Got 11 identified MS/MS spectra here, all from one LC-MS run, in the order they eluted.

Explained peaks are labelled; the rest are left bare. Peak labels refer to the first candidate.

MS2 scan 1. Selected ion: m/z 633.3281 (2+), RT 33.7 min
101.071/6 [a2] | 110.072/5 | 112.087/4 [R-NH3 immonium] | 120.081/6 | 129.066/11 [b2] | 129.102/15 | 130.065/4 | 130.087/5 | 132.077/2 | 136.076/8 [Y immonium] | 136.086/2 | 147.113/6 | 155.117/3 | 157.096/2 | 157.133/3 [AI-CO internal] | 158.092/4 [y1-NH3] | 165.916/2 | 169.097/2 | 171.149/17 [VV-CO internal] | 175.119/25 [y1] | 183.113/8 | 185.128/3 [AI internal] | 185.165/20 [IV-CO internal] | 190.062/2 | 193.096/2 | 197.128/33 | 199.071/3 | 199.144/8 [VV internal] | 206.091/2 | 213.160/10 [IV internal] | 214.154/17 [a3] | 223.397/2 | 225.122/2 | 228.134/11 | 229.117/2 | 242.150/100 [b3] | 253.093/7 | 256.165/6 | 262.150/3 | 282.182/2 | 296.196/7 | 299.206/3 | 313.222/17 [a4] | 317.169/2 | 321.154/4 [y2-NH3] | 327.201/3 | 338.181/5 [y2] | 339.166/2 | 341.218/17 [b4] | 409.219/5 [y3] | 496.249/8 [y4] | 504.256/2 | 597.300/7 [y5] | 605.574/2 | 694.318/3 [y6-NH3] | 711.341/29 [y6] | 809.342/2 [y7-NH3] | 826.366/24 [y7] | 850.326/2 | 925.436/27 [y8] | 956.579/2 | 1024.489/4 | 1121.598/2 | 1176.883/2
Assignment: GAIVVDNTSAYR
Certainty: 99%
Bond coverage: 10 of 11
Organism: Priestia megaterium

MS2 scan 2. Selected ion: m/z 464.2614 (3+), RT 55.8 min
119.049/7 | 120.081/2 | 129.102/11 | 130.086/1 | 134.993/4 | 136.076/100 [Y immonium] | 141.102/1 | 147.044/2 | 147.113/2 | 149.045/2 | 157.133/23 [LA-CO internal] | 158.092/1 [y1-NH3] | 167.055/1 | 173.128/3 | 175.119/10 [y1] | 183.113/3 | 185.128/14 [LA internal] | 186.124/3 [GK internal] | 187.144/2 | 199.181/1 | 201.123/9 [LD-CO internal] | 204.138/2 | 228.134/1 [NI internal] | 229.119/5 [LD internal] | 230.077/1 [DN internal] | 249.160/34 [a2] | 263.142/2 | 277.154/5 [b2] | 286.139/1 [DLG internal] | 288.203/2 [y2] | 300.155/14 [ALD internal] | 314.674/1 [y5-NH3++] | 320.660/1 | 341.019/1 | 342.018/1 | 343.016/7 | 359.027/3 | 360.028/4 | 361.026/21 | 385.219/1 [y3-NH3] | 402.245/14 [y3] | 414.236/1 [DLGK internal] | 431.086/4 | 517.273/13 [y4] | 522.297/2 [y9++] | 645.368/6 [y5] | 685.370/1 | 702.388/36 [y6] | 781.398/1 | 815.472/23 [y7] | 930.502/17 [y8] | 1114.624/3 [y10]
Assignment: YLALDLGKDNIR
Certainty: 99%
Bond coverage: 10 of 11
Organism: Priestia megaterium

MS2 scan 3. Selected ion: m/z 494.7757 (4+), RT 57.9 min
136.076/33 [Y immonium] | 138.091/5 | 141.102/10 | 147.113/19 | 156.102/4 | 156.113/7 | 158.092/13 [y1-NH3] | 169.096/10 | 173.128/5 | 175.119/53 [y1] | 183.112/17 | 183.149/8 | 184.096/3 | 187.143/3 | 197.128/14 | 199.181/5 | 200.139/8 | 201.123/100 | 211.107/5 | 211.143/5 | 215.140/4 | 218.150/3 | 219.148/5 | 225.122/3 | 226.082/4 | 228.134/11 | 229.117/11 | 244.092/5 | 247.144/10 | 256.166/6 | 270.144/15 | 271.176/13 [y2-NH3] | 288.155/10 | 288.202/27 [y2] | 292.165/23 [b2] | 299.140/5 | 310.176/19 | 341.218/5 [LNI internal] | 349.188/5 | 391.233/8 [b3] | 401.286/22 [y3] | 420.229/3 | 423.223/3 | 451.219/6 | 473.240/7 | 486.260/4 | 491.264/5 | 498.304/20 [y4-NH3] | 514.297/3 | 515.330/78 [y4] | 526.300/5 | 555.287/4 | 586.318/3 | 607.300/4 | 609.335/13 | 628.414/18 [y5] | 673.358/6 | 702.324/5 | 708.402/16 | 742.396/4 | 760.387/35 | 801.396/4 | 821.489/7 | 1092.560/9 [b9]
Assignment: YKVTDKELDQQLNILR
Certainty: 99%
Bond coverage: 8 of 15
Organism: Priestia megaterium

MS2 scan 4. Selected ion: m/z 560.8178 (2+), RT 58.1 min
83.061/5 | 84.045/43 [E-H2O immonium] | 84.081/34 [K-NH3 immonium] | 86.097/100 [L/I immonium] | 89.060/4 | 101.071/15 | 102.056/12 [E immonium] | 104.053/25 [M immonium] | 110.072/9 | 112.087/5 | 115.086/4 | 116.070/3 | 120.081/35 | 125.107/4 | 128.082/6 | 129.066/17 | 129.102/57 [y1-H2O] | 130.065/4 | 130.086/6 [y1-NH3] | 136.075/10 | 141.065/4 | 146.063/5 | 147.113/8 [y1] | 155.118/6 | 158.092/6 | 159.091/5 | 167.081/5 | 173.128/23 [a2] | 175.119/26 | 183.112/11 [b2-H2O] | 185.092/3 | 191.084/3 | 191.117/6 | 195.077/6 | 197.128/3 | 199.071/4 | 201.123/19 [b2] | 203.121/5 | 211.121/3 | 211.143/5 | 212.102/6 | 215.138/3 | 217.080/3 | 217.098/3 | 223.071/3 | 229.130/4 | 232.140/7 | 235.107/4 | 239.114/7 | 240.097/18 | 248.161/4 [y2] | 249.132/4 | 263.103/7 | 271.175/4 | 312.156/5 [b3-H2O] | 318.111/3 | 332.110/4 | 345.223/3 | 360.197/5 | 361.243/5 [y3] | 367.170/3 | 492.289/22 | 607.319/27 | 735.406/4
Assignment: LSEMVTVLTK
Certainty: 90%
Bond coverage: 4 of 9
Organism: Priestia megaterium

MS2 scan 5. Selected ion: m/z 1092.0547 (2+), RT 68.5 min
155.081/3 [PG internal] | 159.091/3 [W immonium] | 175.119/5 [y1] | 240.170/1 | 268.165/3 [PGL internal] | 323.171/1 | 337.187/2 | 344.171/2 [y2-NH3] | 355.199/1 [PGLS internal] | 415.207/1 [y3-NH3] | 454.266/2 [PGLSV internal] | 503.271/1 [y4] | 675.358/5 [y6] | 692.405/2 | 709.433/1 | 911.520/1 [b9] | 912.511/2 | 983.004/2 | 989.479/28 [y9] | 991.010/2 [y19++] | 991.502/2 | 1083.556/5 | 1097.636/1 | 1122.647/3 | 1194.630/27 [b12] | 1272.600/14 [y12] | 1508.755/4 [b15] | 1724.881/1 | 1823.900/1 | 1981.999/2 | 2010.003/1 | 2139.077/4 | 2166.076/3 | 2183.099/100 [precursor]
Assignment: AMPGLSVVRPADANETAAAWR
Certainty: 90%
Bond coverage: 6 of 20
Organism: Priestia megaterium

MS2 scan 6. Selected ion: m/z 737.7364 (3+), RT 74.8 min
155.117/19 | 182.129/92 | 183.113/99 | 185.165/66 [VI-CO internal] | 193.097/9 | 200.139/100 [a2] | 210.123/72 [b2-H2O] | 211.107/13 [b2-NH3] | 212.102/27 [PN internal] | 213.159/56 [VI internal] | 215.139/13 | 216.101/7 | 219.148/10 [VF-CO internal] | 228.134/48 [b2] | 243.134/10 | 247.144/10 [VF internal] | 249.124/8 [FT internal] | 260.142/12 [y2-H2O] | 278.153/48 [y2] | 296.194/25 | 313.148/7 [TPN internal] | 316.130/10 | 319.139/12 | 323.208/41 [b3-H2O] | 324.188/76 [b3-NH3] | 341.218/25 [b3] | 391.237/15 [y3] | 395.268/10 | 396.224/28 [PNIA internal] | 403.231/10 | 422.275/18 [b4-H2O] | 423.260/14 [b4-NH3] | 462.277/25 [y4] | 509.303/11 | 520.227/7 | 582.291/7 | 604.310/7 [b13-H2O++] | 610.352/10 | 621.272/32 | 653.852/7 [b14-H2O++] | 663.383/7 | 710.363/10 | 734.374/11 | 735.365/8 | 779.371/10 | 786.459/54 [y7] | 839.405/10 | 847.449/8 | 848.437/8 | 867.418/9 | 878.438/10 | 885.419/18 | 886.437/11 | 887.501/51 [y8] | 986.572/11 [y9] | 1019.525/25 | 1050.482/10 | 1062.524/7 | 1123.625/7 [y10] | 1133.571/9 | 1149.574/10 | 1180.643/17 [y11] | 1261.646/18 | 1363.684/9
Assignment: QVIVFTGGGTAGHVTPNIAIMK
Certainty: 90%
Bond coverage: 10 of 21
Organism: Priestia megaterium

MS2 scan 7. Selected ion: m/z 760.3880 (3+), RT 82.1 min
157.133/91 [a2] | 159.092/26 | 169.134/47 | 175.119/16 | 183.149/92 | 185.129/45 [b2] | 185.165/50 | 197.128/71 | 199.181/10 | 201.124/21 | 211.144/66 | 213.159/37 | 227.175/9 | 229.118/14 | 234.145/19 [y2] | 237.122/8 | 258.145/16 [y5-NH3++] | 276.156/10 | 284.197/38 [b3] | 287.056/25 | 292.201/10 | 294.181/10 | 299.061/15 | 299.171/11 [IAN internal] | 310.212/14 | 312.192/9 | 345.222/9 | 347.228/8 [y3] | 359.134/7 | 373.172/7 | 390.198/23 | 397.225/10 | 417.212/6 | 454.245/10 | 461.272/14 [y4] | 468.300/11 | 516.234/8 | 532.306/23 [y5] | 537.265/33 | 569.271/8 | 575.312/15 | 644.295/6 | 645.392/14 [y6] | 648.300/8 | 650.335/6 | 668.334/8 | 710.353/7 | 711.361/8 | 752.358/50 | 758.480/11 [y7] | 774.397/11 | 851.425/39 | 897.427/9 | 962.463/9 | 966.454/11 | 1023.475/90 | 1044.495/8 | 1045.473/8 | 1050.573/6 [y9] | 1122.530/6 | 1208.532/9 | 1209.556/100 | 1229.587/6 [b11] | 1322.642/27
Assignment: AIVEATTHYQDYELIANLSK
Certainty: 90%
Bond coverage: 9 of 19
Organism: Priestia megaterium
Probably mixed in: VPLWGDVSQFNEK, charge 2, m/z 759.88; its peaks: b2 197.128, y2 276.156, b3 310.212, y3 390.198, y4 537.265, y6 752.358, y7 851.425, y8 966.454, y9 1023.475, y10 1209.556, y11 1322.642

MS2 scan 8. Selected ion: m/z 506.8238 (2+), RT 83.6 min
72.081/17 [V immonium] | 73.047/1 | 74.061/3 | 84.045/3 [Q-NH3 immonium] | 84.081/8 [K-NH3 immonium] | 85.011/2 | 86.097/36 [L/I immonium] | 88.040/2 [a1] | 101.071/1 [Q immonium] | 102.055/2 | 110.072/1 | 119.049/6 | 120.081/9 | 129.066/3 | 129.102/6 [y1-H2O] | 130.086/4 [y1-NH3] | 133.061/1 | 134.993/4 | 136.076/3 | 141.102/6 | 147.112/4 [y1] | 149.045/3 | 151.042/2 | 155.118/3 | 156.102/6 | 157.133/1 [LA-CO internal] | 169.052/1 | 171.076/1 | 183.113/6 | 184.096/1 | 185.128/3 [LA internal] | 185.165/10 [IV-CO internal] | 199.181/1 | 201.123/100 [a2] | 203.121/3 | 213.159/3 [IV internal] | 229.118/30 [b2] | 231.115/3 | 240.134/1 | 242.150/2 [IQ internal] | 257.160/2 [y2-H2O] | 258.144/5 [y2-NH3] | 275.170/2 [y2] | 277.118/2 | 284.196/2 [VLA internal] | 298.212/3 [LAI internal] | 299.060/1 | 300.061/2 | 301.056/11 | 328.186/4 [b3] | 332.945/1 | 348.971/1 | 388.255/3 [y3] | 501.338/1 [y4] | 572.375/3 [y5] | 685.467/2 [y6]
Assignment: DIVLAIIQK
Certainty: 99%
Bond coverage: 7 of 8
Organism: Priestia megaterium

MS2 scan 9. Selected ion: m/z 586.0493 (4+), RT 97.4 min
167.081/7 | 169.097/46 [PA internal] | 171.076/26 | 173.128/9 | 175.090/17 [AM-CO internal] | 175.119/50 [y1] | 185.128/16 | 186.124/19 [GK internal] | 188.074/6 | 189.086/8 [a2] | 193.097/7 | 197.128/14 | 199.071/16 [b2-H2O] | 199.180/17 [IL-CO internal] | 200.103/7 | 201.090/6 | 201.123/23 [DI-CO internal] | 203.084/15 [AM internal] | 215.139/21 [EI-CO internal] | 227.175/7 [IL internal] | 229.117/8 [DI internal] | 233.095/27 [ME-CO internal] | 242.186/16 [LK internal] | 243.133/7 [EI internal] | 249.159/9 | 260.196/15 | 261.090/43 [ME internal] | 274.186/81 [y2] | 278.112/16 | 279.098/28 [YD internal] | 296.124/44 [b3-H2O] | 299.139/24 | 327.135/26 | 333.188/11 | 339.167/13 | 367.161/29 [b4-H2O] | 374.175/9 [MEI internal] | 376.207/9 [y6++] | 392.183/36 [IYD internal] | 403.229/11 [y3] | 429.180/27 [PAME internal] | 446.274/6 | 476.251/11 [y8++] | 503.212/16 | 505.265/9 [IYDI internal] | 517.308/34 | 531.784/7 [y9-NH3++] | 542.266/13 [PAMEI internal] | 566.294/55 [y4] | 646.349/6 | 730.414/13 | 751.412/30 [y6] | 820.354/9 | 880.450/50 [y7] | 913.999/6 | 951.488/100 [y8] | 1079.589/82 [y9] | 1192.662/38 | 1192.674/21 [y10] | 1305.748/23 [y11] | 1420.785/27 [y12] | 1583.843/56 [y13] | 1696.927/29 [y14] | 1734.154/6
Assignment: ESPAMEIYDILKAEGKYEVR
Certainty: 99%
Bond coverage: 13 of 19
Organism: Priestia megaterium

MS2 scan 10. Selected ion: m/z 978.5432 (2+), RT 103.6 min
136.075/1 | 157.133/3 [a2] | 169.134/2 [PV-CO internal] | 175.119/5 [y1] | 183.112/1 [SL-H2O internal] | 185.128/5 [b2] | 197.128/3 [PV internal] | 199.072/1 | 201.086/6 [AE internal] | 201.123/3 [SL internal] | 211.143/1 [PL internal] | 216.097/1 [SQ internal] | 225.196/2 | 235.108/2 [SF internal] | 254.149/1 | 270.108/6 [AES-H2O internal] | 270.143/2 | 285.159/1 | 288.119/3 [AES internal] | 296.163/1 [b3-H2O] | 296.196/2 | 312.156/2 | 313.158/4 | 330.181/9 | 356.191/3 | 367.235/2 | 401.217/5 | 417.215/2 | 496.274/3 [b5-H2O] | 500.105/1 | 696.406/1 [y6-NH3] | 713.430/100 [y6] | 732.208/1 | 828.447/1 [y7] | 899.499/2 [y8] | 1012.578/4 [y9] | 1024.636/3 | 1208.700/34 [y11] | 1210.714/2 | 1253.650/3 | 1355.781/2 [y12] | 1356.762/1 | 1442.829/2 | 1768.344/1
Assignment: LAESLSFPVLADPLSQLR
Certainty: 90%
Bond coverage: 8 of 17
Organism: Priestia megaterium

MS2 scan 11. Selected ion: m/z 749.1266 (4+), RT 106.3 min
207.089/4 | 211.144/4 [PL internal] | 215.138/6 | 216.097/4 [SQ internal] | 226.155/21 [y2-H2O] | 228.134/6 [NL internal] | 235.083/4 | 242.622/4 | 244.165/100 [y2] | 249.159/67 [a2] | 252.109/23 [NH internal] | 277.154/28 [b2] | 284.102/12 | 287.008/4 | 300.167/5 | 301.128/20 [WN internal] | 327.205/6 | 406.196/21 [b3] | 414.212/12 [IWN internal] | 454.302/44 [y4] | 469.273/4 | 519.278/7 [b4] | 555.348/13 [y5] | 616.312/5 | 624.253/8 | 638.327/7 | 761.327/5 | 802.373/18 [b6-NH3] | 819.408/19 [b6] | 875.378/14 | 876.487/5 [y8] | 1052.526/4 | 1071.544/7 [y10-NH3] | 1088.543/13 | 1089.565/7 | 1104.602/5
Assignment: YLEIWNLVFSQFNHNPDGTYTPLPK
Certainty: 90%
Bond coverage: 8 of 24
Organism: Priestia megaterium

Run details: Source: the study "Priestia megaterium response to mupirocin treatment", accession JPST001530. Biological source: Priestia megaterium NBRC 15308 = ATCC 14581. Digestion enzyme: trypsin. Note that the instrument was Q Exactive.